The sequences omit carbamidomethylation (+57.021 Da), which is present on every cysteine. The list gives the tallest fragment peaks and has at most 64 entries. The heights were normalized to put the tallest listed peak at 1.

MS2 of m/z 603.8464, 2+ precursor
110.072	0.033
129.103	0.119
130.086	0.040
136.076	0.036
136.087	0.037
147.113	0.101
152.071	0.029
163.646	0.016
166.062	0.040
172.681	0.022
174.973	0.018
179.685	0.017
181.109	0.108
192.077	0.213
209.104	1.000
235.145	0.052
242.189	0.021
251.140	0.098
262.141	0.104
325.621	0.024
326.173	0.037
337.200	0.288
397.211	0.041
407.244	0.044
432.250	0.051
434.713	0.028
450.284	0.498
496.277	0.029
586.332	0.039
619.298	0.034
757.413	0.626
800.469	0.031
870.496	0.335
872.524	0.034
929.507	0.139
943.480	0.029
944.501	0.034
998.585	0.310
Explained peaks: {"y1 +K": 147.113, "y2 +D": 262.141, "y4 +AV": 432.250, "y7 +PVE": 757.413, "y8 +I": 870.496, "y9 +K": 998.585, "b2 +AH": 209.104, "b3 +K": 337.200, "b4 +I": 450.284, "y1-H2O": 129.103, "y1-NH3": 130.086, "a2": 181.109, "int KI": 242.189, "int PVE": 326.173, "int PVEA": 397.211, "int PVEAV": 496.277, "immonium H": 110.072}
Interpretation: AHKIPVEAVDK
Estimated confidence: 0.99
Calculated mass: 1205.6768 Da | Share of listed intensity explained: 79% | Bonds covered: 6 of 10

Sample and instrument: The sample derives from Homo sapiens. The digestion used trypsin. Method used for fragmentation: HCD.